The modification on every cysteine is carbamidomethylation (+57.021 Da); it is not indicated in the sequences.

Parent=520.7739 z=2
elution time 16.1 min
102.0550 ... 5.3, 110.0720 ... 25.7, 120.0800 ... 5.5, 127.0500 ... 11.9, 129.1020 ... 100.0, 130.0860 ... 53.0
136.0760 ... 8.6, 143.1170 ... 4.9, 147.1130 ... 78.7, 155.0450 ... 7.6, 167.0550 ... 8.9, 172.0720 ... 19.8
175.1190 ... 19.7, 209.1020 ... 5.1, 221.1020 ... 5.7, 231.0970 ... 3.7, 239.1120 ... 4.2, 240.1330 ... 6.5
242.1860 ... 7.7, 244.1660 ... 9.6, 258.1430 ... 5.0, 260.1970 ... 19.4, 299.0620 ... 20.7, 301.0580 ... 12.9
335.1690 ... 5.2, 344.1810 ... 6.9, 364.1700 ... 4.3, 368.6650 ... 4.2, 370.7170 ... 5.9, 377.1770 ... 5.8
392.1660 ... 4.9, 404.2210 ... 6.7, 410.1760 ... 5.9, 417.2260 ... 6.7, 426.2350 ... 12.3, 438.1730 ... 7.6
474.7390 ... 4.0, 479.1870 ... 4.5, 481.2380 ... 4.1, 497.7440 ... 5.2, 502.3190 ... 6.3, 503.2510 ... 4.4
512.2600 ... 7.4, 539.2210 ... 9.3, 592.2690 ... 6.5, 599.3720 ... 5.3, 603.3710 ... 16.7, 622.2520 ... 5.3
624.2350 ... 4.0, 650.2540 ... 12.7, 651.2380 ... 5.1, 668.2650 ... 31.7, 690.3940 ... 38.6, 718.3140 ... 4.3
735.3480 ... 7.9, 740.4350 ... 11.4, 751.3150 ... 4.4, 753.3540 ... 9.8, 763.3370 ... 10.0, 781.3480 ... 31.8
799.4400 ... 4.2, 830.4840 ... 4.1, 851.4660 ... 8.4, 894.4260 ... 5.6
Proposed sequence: GNT(fo)HTEILK
Assignment confidence: high, 85%
Molecular formula: C44H73N13O16
Calculated mass: 1039.5298 Da
Mass error: +3.3 ppm
Explained intensity: 67%
Source protein: Alpha-1-antiproteinase (SERPINA1, P34955)
Residues: 92-100
Observed mass: 1039.533 Da
Fragment annotation:
102.0550: imm E
110.0720: imm H
129.1020: y1-H2O
130.0860: y1-NH3
147.1130: y1
155.0450: b2-NH3
172.0720: b2
221.1020: int(HT-H2O)
231.0970: int(TE)
239.1120: int(HT)
242.1860: y2-H2O
260.1970: y2
344.1810: int(TEI)
370.7170: y6^2
410.1760: a4
426.2350: y7-H2O^2
438.1730: b4
481.2380: int(HTEI)
502.3190: y4
512.2600: prec-NH3^2
539.2210: b5
603.3710: y5
650.2540: b6-H2O
651.2380: b6-NH3
668.2650: b6
740.4350: y6
753.3540: a7
763.3370: b7-H2O
781.3480: b7
851.4660: y7-H2O
894.4260: b8

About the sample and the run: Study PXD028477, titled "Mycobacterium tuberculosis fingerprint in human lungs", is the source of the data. Species in the dataset: Homo sapiens and Mycobacterium tuberculosis H37Rv. Recorded for this sample: material: exhaled breath condensate; extract: total protein, trypsin digest. Proteolysis: trypsin. Note that the instrument was Q Exactive HF-X.